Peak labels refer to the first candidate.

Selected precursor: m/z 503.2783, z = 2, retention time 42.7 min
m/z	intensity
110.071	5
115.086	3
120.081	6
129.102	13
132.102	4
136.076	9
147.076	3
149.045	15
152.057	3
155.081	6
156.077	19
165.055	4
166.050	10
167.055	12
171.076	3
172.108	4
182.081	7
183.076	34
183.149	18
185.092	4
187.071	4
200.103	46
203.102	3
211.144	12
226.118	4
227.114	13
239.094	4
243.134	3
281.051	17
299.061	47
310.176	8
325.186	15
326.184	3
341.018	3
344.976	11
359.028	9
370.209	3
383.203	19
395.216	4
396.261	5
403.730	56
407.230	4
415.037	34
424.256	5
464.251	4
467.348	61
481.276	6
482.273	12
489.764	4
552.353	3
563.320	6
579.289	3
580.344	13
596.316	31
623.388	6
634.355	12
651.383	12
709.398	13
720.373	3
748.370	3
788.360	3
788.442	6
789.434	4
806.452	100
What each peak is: y1 156.077, y2 227.114, y3 326.184, y4 383.203, y5 482.273, y6 596.316, y7 709.398, y8 806.452, y8²⁺ 403.730, b2 200.103, y6-NH3 579.289, y8-NH3²⁺ 395.216, b2-NH3 183.076, a2 172.108, PL-CO internal 183.149, PL internal 211.144, QP internal 226.118, PLN internal 325.186, NVGV internal 370.209, PLNV internal 424.256, PLNVG internal 481.276, PLNVGV internal 580.344, immonium H 110.071
Putative peptide: AQPLNVGVAH (confidence 0.99)
Modified residues: none
Calculated mass: 1004.5403 Da
Share of listed intensity explained: 54%
Bond coverage: 8 of 9
Observed mass: 1004.542 Da
Order not fixed by the main ion series: A1-Q2

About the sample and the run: Sample from Homo sapiens. Recorded for this sample: extract: HLA-I bound peptides (immunoprecipitation). Enzyme: none (no digestion step). Recorded with HCD fragmentation (instrument: Orbitrap Fusion Lumos).